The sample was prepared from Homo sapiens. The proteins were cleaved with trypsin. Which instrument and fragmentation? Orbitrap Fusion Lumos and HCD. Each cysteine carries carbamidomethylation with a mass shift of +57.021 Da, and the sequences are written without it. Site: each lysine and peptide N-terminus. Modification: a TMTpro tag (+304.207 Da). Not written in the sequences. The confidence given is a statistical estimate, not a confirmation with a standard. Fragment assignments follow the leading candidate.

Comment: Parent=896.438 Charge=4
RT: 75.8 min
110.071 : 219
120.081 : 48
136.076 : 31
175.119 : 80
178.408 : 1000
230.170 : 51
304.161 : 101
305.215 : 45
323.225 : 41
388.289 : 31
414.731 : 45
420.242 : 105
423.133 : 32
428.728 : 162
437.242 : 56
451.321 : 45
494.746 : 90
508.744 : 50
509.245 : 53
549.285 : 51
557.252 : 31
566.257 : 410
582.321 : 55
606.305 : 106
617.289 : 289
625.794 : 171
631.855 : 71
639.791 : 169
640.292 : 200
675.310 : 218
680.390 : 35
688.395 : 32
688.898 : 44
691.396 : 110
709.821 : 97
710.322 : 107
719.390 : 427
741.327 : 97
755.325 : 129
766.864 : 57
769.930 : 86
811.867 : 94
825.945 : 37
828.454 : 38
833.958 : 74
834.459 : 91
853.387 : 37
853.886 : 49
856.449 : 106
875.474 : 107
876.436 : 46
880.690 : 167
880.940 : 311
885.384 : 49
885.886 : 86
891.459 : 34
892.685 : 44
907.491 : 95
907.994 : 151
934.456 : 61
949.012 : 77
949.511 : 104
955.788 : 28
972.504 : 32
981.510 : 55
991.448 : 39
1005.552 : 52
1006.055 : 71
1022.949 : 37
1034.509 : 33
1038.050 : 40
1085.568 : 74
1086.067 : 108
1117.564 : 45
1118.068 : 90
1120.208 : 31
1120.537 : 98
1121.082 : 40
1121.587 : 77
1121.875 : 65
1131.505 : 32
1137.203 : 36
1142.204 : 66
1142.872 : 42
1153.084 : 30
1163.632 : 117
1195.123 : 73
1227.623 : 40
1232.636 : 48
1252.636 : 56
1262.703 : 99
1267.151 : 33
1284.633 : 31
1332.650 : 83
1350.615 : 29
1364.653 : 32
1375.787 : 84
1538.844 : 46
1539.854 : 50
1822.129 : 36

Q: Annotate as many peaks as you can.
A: 719.390 b4 | 566.257 b7++ | 617.289 y5 | 110.071 Imm-H | 675.310 b9++ | 640.292 b8++ isotope | 639.791 b8++ | 428.728 b5++ | 907.994 y12++ isotope | 755.325 b10++ | 1163.632 y7 | 691.396 a4 | 1086.067 y15-CH4SO++ isotope | 856.449 b5 | 606.305 b3 | 420.242 b1 | 304.161 y2 | 1262.703 y8 | 907.491 y12++ | 811.867 b11++ | 834.459 y11++ isotope | 1118.068 y15++ isotope | 885.886 b12++ isotope | 769.930 y10++ | 1375.787 y9 | 175.119 y1 | 1121.587 y16-CH4SO++ isotope | 833.958 y11++ | 1085.568 y15-CH4SO++ | 631.855 y8++ | 582.321 y7++ | 509.245 b6++ isotope | 549.285 b2 | 508.744 b6++ | 1539.854 y10 isotope | 885.384 b12++ | 120.081 Imm-F | 1538.844 y10 | 305.215 tag ion | 1117.564 y15++ | 688.898 y9++ isotope | 1121.082 y16-CH4SO++ | 828.454 a5 | 1022.949 b14++ | 423.133 int CDF | 688.395 y9++ | 972.504 y13-NH3++ | 1131.505 b7 | 557.252 b7-H2O++ | 136.076 Imm-Y | 1153.084 y16++

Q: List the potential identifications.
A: DEGLHCDFACLM[+15.9949]FQYLVNKPSEER
Assignment confidence: high